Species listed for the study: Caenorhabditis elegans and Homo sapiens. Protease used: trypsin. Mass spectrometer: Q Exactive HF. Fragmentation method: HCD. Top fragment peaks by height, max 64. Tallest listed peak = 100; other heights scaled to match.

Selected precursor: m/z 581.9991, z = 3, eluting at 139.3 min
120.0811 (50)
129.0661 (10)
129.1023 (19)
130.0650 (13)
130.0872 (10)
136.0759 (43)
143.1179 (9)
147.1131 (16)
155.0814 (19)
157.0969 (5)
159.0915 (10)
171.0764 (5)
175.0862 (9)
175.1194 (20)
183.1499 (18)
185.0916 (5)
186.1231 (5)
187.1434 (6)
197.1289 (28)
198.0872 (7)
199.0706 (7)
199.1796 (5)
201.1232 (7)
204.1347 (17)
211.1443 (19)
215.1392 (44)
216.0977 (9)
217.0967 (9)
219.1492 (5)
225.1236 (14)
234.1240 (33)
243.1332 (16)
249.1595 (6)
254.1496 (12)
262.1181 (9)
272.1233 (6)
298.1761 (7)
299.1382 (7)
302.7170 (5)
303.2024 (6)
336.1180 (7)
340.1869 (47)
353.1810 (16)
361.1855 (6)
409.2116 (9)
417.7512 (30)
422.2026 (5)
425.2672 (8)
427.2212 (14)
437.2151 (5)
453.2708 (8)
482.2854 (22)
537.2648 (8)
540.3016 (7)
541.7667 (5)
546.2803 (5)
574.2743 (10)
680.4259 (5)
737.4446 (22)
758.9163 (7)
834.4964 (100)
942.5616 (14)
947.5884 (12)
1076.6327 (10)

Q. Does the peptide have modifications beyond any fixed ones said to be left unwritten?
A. No modifications to list.

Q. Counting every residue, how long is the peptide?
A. It contains 16 residues.

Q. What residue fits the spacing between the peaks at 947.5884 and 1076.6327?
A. Subtraction gives 129.0443, which matches the residue mass of glutamate (E) (129.0426).

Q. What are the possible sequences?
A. EIQSPLEIPGVVGLHR - 0.99

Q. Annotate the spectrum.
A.
175.1194,y_1
425.2672,y_3
482.2854,y_4
680.4259,y_6
737.4446,y_7
834.4964,y_8
417.7512,y_8 2+
947.5884,y_9
1076.6327,y_10
243.1332,b_2
225.1236,b_2-H2O
353.1810,b_3-H2O
537.2648,b_5-H2O
215.1392,a_2
254.1496,int(PGV)
298.1761,int(SPL)
340.1869,int(PLE)
427.2212,int(SPLE)
453.2708,int(PLEI)

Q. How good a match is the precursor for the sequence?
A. Since the calculated m/z is 581.9966, the error works out to +4.3 ppm.